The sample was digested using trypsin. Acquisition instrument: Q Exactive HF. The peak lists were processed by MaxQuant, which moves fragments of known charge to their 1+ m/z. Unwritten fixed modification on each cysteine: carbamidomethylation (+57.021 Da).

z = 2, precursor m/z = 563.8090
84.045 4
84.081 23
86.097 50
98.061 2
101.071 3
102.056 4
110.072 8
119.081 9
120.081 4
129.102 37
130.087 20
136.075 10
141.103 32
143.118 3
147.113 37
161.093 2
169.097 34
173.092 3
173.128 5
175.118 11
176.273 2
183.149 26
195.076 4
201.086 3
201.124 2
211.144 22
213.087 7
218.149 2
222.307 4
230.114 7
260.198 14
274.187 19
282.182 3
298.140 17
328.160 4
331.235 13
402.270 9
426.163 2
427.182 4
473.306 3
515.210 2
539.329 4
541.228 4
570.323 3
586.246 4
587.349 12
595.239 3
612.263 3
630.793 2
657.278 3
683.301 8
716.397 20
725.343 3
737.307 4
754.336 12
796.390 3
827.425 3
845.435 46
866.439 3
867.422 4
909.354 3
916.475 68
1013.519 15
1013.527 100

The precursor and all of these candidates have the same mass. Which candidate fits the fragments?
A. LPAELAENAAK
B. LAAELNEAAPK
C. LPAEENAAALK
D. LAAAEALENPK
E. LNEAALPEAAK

C

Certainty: secure
What each peak is: y1 147.113, y2 260.198, y3 331.235, y4 402.270, y5 473.306, y6 587.349, y7 716.397, y8 845.435, y9 916.475, y10 1013.527, b2 211.144, b3 282.182, b7 725.343, b8 796.390, b9 867.422, y1-H2O 129.102, y1-NH3 130.087, y6-NH3 570.323, y8-H2O 827.425, a2 183.149, internal PA-CO 141.103, internal PA 169.097, internal AE-CO 173.092, internal AE 201.086, internal PAE 298.140, internal NAAA 328.160, internal PAEE 427.182, internal PAEEN 541.228, internal PAEENA 612.263, imm(E-H2O) 84.045, imm(K-NH3) 84.081, imm(L/I) 86.097, imm(E) 102.056